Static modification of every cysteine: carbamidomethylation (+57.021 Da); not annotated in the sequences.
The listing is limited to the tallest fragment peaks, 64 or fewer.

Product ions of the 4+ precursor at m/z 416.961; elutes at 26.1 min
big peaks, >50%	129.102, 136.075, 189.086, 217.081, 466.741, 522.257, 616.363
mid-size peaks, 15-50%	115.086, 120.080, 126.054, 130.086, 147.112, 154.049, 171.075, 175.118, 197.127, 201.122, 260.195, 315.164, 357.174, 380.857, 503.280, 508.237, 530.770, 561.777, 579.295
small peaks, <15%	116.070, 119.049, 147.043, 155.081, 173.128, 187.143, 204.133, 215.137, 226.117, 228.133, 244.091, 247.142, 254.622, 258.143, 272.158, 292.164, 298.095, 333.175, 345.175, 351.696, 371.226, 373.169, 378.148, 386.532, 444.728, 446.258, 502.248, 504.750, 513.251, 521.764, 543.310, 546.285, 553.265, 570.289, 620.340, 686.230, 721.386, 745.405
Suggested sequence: YKTDPQTERELER, probability 0.99
PTMs: none | Bonds covered: 7 of 12 | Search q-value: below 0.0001 | Protein match: Periplakin (PPL, A0A671V0I1)
Ion assignments: 136.075 immonium Y | 175.118 y1 | 254.622 b4++ | 292.164 b2 | 345.175 int(KTD) | 351.696 y5++ | 386.532 y9+++ | 466.741 y7++ | 508.237 b4 | 521.764 y8-H2O++ | 522.257 y8-NH3++ | 530.770 y8++ | 546.285 y4 | 570.289 y9-H2O++ | 579.295 y9++

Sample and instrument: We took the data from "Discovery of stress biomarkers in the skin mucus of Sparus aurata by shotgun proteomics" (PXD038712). Origin (species): Sparus aurata. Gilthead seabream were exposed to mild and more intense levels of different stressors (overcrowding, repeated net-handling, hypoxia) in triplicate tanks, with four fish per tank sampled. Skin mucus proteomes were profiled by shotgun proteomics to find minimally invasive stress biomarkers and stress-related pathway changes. Sample details: material: skin mucus; treatment: hypoxia. Proteins were cut into peptides with trypsin. For these measurements the instrument was Q Exactive.